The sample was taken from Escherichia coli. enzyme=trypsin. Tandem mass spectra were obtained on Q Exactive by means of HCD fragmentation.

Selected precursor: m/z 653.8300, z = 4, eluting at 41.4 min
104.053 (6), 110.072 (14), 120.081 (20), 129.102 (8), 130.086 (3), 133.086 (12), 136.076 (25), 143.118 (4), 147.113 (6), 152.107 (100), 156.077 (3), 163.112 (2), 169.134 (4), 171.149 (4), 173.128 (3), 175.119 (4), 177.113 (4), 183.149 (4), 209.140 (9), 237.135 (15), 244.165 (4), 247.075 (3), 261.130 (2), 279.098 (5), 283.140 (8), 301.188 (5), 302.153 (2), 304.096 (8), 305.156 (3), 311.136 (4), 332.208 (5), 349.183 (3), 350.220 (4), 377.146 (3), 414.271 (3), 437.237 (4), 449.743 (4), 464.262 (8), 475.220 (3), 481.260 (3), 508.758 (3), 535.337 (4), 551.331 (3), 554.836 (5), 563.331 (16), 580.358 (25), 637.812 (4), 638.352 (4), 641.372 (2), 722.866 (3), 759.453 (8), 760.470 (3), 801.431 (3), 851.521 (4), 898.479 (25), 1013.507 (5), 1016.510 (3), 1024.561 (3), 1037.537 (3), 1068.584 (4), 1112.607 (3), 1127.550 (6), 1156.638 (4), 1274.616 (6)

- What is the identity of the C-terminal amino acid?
  Lysine, symbol K.

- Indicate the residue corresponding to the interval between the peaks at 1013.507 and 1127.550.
  gap=114.043; residue=asparagine (N); residue mass=114.043

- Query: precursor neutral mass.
  A neutral mass of 2611.291 Da follows from (m/z − 1.00728) × 4.

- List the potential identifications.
  HVLNVK[+68.0262]YDMGLFNDPYSHLGPK
Reliability: secure

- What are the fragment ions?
  104.053 (imm(M)), 110.072 (imm(H)), 120.081 (imm(F)), 129.102 (y_1-H2O), 130.086 (y_1-NH3), 136.076 (imm(Y)), 147.113 (y_1), 209.140 (a_2), 237.135 (b_2), 244.165 (y_2), 247.075 (DM internal), 279.098 (YD internal), 301.188 (y_3), 302.153 (MGL internal), 304.096 (DMG internal), 332.208 (b_3-H2O), 350.220 (b_3), 377.146 (FND internal), 414.271 (y_4), 449.743 (y_8++), 464.262 (b_4), 475.220 (K[+68.0262]YD internal), 535.337 (a_5), 551.331 (y_5), 563.331 (b_5), 637.812 (y_11++), 722.866 (y_13++), 759.453 (b_6), 801.431 (y_7), 898.479 (y_8), 1013.507 (y_9), 1037.537 (b_8), 1127.550 (y_10), 1274.616 (y_11)

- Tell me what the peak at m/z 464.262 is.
  m/z 464.262 is assigned as b_4, that is, the first 4 residues (HVLN), charge 1+.

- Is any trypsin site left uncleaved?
  Missed cleavages: none.

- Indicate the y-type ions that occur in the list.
  y1, y2, y3, y4, y5, y7, y8, y9, y10, y11 and y13.

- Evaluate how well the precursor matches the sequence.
  Calculation gives m/z 653.8296, hence an error of +0.6 ppm.